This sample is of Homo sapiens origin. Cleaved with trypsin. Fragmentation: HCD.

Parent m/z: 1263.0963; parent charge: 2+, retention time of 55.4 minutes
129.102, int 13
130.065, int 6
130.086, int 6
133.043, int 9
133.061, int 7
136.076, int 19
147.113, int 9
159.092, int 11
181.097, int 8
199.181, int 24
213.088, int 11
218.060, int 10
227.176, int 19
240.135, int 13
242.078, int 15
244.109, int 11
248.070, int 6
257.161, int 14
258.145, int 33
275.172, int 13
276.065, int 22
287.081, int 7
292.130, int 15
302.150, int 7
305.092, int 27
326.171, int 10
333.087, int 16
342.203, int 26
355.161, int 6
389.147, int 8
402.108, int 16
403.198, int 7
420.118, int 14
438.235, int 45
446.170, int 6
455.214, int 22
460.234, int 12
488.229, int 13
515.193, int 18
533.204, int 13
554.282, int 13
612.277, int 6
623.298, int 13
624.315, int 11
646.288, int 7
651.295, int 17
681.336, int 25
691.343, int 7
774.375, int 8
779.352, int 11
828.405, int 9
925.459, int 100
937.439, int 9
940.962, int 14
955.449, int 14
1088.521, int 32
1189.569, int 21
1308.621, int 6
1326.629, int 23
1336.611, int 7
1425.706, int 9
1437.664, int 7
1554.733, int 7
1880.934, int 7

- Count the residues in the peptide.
  A total of 21 residues.

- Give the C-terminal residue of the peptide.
  Lysine (K).

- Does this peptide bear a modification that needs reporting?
  Yes, it carries carbamidomethylation on C4.

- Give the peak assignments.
  - y1, 147.113
- y2, 275.172
- y3, 438.235
- y4, 624.315
- y5, 681.336
- y6, 828.405
- y7, 925.459
- y8, 1088.521
- y9, 1189.569
- y10, 1326.629
- y11, 1425.706
- y12, 1554.733
- b2, 227.176
- b3, 342.203
- b6, 646.288
- b12, 1336.611
- b13, 1437.664
- y1-H2O, 129.102
- y1-NH3, 130.086
- y2-H2O, 257.161
- y2-NH3, 258.145
- y10-H2O, 1308.621
- a2, 199.181
- PD internal, 213.088
- C[Carbamidomethyl]G internal, 218.060
- GW internal, 244.109
- DC[Carbamidomethyl]-CO internal, 248.070
- DC[Carbamidomethyl] internal, 276.065
- C[Carbamidomethyl]GS-H2O internal, 287.081
- YQ internal, 292.130
- PFG internal, 302.150
- C[Carbamidomethyl]GS internal, 305.092
- PDI internal, 326.171
- DC[Carbamidomethyl]G internal, 333.087
- LDC[Carbamidomethyl] internal, 389.147
- DC[Carbamidomethyl]GS internal, 420.118
- LDC[Carbamidomethyl]G internal, 446.170
- PDIE internal, 455.214
- PFGW internal, 488.229
- PDIEV internal, 554.282
- PFGWY internal, 651.295
- PDIEVH internal, 691.343
- PFGWYQ internal, 779.352
- imm C(cam), 133.043
- imm Y, 136.076
- imm W, 159.092

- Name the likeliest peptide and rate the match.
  {"ILDC[Carbamidomethyl]GSPDIEVHTYPFGWYQK": "99%"}